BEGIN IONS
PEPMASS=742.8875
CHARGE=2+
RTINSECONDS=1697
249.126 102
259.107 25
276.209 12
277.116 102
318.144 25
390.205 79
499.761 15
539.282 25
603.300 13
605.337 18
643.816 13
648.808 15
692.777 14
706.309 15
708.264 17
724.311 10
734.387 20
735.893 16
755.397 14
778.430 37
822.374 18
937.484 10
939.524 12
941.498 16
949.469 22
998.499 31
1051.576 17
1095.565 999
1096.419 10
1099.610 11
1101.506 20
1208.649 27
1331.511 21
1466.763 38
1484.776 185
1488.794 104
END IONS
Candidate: EFIPGYSSSELKK
Match confidence: 90%
PTMs: none | Formula: C68H105N15O22 | Matched intensity: 70% | Cleavages seen: 5 of 12 | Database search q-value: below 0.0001
Assignments:
| m/z | ion |
|---|---|
| 249.126 | a(2) |
| 259.107 | b(2)-H2O |
| 277.116 | b(2) |
| 318.144 | internal-PGY |
| 390.205 | b(3) |
| 499.761 | y(9)++ |
| 539.282 | y(10)-H2O++ |
| 778.430 | y(7) |
| 941.498 | y(8) |
| 998.499 | y(9) |
| 1095.565 | y(10) |
| 1208.649 | y(11) |

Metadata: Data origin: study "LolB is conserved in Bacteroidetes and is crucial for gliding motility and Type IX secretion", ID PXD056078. Derived from Flavobacterium johnsoniae. Membranes pelleted by ultracentrifugation, inner membrane solubilized with N-lauroylsarcosine; FASP trypsin digestion; nanoElute2 60 min gradient, C18 25 cm column; timsTOF Pro PASEF; PEAKS label-free quantification. Proteins were digested with trypsin. Note that the instrument was timsTOF Pro.